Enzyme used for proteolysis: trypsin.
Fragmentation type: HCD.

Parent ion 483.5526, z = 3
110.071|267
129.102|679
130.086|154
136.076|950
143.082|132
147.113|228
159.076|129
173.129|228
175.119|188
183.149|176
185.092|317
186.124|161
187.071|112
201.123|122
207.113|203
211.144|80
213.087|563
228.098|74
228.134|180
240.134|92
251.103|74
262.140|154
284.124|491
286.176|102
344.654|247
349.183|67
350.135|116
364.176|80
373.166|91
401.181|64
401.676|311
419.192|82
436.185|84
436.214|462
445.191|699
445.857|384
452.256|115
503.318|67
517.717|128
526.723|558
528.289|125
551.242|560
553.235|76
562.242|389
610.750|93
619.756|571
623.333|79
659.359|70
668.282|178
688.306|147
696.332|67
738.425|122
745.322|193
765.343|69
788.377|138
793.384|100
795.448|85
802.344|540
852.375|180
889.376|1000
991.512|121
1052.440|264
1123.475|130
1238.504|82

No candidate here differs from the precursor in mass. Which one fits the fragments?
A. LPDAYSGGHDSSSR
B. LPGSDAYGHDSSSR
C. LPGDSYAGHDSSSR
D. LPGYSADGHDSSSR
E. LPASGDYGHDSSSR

Option A: LPDAYSGGHDSSSR. Match counts for b and y ions: 20 for A, 12 for B, 12 for C, 12 for D and 12 for E.

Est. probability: 0.99
Ion assignments: 110.071 immonium H, 136.076 immonium Y, 159.076 internal DA-CO, 175.119 y1, 183.149 a2, 185.092 internal PD-CO, 187.071 internal DA, 211.144 b2, 213.087 internal PD, 251.103 internal YS, 284.124 internal PDA, 344.654 y6 2+, 349.183 y3, 350.135 internal DAY, 373.166 y7 2+, 401.676 y8 2+, 419.192 y4-NH3, 436.185 y9-H2O 2+, 436.214 y4, 445.191 y9 2+, 445.857 y13 3+, 517.717 y10-H2O 2+, 526.723 y10 2+, 551.242 y5, 553.235 y11-H2O 2+, 562.242 y11 2+, 610.750 y12-H2O 2+, 619.756 y12 2+, 668.282 y13 2+, 688.306 y6, 745.322 y7, 802.344 y8, 889.376 y9, 1052.440 y10, 1123.475 y11, 1238.504 y12